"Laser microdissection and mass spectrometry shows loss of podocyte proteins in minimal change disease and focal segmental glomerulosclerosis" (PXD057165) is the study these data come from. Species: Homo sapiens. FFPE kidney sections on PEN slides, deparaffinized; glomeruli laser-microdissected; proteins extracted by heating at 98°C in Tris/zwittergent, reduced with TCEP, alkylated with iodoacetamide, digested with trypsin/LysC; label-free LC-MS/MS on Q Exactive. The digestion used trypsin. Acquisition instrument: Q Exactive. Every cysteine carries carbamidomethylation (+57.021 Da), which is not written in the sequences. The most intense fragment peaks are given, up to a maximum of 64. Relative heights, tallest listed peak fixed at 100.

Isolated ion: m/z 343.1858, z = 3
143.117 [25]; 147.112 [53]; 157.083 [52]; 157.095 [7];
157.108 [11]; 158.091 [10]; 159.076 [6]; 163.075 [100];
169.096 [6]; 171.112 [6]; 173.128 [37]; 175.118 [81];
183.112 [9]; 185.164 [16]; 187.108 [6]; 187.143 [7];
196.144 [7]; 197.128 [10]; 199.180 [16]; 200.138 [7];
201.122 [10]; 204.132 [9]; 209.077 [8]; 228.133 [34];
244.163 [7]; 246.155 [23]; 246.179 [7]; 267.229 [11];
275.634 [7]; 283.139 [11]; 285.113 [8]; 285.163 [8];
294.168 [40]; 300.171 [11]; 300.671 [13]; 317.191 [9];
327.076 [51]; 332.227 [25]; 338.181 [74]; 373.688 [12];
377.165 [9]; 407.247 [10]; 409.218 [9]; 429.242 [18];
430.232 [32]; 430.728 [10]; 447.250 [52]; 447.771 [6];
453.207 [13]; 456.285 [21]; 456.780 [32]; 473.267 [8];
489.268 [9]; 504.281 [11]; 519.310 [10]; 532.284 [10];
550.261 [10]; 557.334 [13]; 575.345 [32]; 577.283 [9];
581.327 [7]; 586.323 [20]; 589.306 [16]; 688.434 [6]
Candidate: RHLAPDYR (99%)
Share of listed intensity explained: 25%
Backbone bonds with an ion: 6 of 7
Protein: Glycine amidinotransferase, mitochondrial (GATM, P50440)
Position in protein: 283-290
Observed mass: 1026.536 Da
Order taken from the database: R1-H2
Fragment matches:
143.117 [25] = n/a; 147.112 [53] = n/a; 157.083 [52] = n/a; 157.095 [7] = n/a;
157.108 [11] = y(1)-H2O; 158.091 [10] = y(1)-NH3; 159.076 [6] = n/a; 163.075 [100] = n/a;
169.096 [6] = n/a; 171.112 [6] = n/a; 173.128 [37] = n/a; 175.118 [81] = y(1);
183.112 [9] = n/a; 185.164 [16] = n/a; 187.108 [6] = n/a; 187.143 [7] = n/a;
196.144 [7] = n/a; 197.128 [10] = n/a; 199.180 [16] = n/a; 200.138 [7] = n/a;
201.122 [10] = n/a; 204.132 [9] = b(3)++; 209.077 [8] = n/a; 228.133 [34] = n/a;
244.163 [7] = n/a; 246.155 [23] = n/a; 246.179 [7] = n/a; 267.229 [11] = n/a;
275.634 [7] = y(4)++; 283.139 [11] = n/a; 285.113 [8] = n/a; 285.163 [8] = n/a;
294.168 [40] = b(2); 300.171 [11] = n/a; 300.671 [13] = n/a; 317.191 [9] = n/a;
327.076 [51] = n/a; 332.227 [25] = n/a; 338.181 [74] = y(2); 373.688 [12] = n/a;
377.165 [9] = n/a; 407.247 [10] = b(3); 409.218 [9] = n/a; 429.242 [18] = n/a;
430.232 [32] = n/a; 430.728 [10] = n/a; 447.250 [52] = n/a; 447.771 [6] = n/a;
453.207 [13] = y(3); 456.285 [21] = n/a; 456.780 [32] = n/a; 473.267 [8] = n/a;
489.268 [9] = n/a; 504.281 [11] = n/a; 519.310 [10] = n/a; 532.284 [10] = n/a;
550.261 [10] = y(4); 557.334 [13] = b(5)-H2O; 575.345 [32] = b(5); 577.283 [9] = n/a;
581.327 [7] = n/a; 586.323 [20] = n/a; 589.306 [16] = n/a; 688.434 [6] = n/a